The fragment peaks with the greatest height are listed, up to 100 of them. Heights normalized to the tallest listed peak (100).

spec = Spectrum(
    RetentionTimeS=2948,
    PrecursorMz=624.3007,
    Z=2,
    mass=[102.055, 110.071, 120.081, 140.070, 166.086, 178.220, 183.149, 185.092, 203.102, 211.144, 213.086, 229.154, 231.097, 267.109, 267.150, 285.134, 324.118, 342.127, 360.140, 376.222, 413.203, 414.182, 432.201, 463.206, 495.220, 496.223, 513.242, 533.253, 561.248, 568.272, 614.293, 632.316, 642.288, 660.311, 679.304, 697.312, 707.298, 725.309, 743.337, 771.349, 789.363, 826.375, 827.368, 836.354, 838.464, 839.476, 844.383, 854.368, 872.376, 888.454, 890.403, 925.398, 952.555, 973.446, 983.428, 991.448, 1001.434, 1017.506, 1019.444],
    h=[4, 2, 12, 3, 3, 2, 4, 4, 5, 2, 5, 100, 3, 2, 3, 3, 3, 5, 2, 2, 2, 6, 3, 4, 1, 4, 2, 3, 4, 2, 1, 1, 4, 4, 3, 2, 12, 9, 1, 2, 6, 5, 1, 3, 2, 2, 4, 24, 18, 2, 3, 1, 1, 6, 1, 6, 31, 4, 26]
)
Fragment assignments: 102.055 (a1); 110.071 (Imm-H); 120.081 (Imm-F); 203.102 (a2); 211.144 (y2-H2O); 213.086 (b2-H2O); 229.154 (y2); 231.097 (b2); 267.109 (int EH); 285.134 (int HF); 342.127 (b3-H2O); 360.140 (b3); 376.222 (y3); 432.201 (int HFF); 495.220 (int EVEH); 513.242 (int VEHF); 561.248 (int EHFF); 697.312 (a6); 707.298 (b6-H2O); 725.309 (b6); 844.383 (a7); 854.368 (b7-H2O); 872.376 (b7); 888.454 (y7); 991.448 (a8); 1001.434 (b8-H2O); 1017.506 (y8); 1019.444 (b8)
Rank 1: ETEVEHFFPL (99%)
PTMs: none
Molecular formula: C59H82N12O18
Precursor mass error: -0.1 ppm
Matched intensity: 77%
Bonds covered: 5 of 9
Observed mass: 1246.587 Da

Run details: Synthetic tryptic peptides representing human proteins were made in pools of about 1,000 peptides and measured by LC-MS/MS. Runs differ by peptide pool and by fragmentation method (HCD, CID, ETD, EThCD), to build a spectral library for deep-learning spectrum prediction. Recorded for this sample: run type: standard; material: synthetic tryptic peptide pool. Mass spectrometer: Orbitrap Fusion ETD. Fragmentation method: HCD. Sample: chemically synthesised peptides.